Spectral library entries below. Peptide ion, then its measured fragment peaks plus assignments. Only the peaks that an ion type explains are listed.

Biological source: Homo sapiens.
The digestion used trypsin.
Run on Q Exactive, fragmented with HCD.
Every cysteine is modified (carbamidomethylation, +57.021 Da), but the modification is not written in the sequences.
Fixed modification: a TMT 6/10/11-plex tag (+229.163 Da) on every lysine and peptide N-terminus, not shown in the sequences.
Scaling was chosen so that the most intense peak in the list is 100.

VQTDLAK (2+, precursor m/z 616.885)
230.170	100	tag ion
301.243	17	a1
329.238	24	b1
376.275	47	y1
429.302	4	a2
447.312	14	y2
457.297	15	b2
530.346	2	a3
558.345	3	b3
560.396	32	y3
607.879	2	p-H2O 2+
673.370	36	b4
675.425	9	y4
776.469	13	y5
786.455	12	b5
857.495	9	b6
886.521	2	y6-H2O
887.502	5	y6-NH3
904.530	13	y6
How sure: near certain

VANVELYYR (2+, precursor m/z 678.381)
136.076	54	imm(Y)
158.093	15	y1-NH3
175.119	51	y1
186.087	8	int. AN
214.119	4	int. NV
229.118	4	int. VE
230.170	100	tag ion
285.155	8	int. ANV
301.244	34	a1
321.156	21	y2-NH3
329.238	33	b1
338.181	9	y2
342.202	3	int. VEL
400.275	15	b2
414.199	7	int. ANVE
484.219	11	y3-NH3
486.323	7	a3
501.247	7	y3
514.319	39	b3
585.393	11	a4
613.388	30	b4
614.330	24	y4
714.433	10	a5
742.430	74	b5
743.372	5	y5
827.518	5	a6
842.443	5	y6
855.514	30	b6
956.483	9	y7
1018.576	11	b7
1027.522	26	y8
How sure: near certain